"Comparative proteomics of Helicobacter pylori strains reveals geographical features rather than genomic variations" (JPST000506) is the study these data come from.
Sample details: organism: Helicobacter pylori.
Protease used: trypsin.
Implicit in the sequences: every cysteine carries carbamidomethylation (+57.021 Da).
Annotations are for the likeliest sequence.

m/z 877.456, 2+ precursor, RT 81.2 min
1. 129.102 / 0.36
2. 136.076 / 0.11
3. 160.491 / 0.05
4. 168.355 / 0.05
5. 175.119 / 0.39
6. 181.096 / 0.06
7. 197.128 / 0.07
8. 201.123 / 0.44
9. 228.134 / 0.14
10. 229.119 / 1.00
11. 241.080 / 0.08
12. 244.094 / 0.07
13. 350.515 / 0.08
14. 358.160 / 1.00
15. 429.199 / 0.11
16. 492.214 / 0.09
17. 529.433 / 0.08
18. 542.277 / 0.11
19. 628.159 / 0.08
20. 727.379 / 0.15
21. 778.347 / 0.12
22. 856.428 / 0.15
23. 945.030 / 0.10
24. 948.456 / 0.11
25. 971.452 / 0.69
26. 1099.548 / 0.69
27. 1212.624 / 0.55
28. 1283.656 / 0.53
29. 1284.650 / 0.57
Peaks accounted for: 175.12 [y1], 727.38 [y5], 856.43 [y6], 971.45 [y7], 1099.55 [y8], 1212.62 [y9], 1283.66 [y10], 229.12 [b2], 358.16 [b3], 542.28 [b5], 201.12 [a2], 136.08 [imm Y], 1284.65 [y10 iso1]
Best hit: VEEIALKDEYFIER
Probability: 0.99
Share of listed intensity explained: 79%; From protein: Citrate synthase (gltA, P56062)